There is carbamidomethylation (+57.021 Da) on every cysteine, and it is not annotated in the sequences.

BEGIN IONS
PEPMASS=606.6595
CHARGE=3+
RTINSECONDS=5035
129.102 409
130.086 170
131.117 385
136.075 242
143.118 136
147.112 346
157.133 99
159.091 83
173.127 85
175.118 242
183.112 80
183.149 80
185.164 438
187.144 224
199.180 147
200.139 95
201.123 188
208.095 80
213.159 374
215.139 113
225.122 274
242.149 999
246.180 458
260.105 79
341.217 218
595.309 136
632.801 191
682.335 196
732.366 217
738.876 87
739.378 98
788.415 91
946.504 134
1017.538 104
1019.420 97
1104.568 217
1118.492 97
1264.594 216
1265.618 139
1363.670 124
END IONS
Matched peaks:
242.15: b2
246.18: y2
185.16: internal-VI-CO
129.10: y1-H2O
213.16: internal-VI
147.11: y1
225.12: b2-NH3
187.14: internal-TL-CO
341.22: b3
1104.57: y10
732.37: y6
1264.59: y11
682.34: y12^2
632.80: y11^2
130.09: y1-NH3
595.31: y5
946.50: y8
1363.67: y12
215.14: internal-TL
1017.54: y9
739.38: y13^2+i
788.42: y14^2
738.88: y13^2
260.11: internal-VC
Hits:
- LQVIVCSATLHSFDVK picked at isotope +1 (probable)
PTMs: only the fixed ones | Theoretical neutral mass: 1815.9553 Da | Share of listed intensity explained: 72% | Backbone bonds with an ion: 11 of 15 | Taxon: Homo sapiens | Order not fixed by the main ion series: L1-Q2, T9-L10, S12-D14

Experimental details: The sample material stems from Homo sapiens. Sample details: material: colon mucosal biopsy (sigmoid colon); clinical group: healthy; treatment: formalin-fixed paraffin-embedded; time: 0 min before stabilization; method: label-free nanoLC-MS/MS, Q Exactive Plus, positive HCD. Proteins were subjected to digestion with trypsin. Fragmentation was done with HCD.